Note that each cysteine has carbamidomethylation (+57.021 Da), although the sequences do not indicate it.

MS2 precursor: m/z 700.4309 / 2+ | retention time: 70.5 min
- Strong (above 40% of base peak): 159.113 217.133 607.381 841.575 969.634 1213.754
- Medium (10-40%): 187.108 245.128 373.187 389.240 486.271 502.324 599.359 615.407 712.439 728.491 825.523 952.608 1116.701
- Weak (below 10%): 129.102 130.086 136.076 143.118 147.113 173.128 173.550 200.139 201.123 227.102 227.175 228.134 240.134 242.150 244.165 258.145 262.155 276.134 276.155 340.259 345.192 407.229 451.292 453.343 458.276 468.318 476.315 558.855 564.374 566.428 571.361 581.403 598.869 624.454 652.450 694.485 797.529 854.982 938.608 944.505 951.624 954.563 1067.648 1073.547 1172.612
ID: SVPFQLLLLLEK
Estimated confidence: almost certain, 99%
PTMs: none
Chemical formula: C68H114N14O17
Calculated monoisotopic mass: 1398.8486 Da
Mass error: -1.0 ppm
Species: Mus musculus
Identified fragments:
147.113	y1
276.155	y2
389.240	y3
502.324	y4
615.407	y5
728.491	y6
841.575	y7
969.634	y8
1116.701	y9
558.855	y9 2+
1213.754	y10
607.381	y10 2+
187.108	b2
129.102	y1-H2O
130.086	y1-NH3
258.145	y2-H2O
951.624	y8-H2O
952.608	y8-NH3
476.315	y8-H2O 2+
598.869	y10-NH3 2+
159.113	a2
217.133	internal PF-CO
227.175	internal LL
242.150	internal QL
245.128	internal PF
276.134	internal FQ
340.259	internal LLL
373.187	internal PFQ
453.343	internal LLLL
468.318	internal QLLL
486.271	internal PFQL
599.359	internal PFQLL
712.439	internal PFQLLL

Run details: The origin of the sample is Mus musculus. Conditions of this sample: material: macrophage protein extract; treatment: LPS stimulation overnight; dose: 500 ng/ml LPS; extract: immunoprecipitation with biotinylated monoclonal antibody. Cleavage enzyme: trypsin. The instrument in this experiment was Orbitrap Fusion Lumos; ions were fragmented by HCD.